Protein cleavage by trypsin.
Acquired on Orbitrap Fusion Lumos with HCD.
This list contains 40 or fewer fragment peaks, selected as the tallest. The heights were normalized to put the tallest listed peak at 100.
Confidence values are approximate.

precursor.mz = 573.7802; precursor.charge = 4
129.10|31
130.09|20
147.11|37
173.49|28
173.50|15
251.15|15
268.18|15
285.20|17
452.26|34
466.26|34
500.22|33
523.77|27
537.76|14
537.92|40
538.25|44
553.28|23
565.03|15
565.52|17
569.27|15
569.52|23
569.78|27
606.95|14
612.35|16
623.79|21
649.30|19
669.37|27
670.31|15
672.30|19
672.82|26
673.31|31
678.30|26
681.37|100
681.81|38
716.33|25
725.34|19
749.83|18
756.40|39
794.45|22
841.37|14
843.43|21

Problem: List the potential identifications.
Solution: KRPPSDIHDGDGSSSSGHQSLK (confident)

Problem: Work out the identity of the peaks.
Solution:
  129.10 y1-H2O
  130.09 y1-NH3
  147.11 y1
  251.15 int. IH
  268.18 b2-NH3
  285.20 b2
  466.26 b8++
  500.22 y15+++
  523.77 b9++
  537.76 y11++
  537.92 y16+++
  538.25 y16+++ M+1
  569.27 parent-H2O++++
  569.52 parent-NH3++++
  569.78 parent-NH3++++ M+1
  612.35 y5
  623.79 y13++
  649.30 b19+++
  669.37 y6
  672.30 y14-H2O++
  672.82 b13-H2O++
  673.31 b13-NH3++
  678.30 b20+++
  681.37 b6
  681.81 b13++
  716.33 b14-H2O++
  725.34 b14++
  749.83 y15++
  756.40 y7
  794.45 b7
  843.43 y8

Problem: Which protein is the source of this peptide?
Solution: Regulator of G-protein signaling 10 (Rgs10, Q9CQE5), residues 12 to 33.

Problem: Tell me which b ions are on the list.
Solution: b2, b6, b7, b8, b9, b13, b14, b19 and b20.

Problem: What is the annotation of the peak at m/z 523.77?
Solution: For m/z 523.77, the assignment is b9++: the first 9 residues (KRPPSDIHD), charge 2+.

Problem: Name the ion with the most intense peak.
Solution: The identity of the m/z 681.37 peak is b6: the first 6 residues (KRPPSD), charge 1+.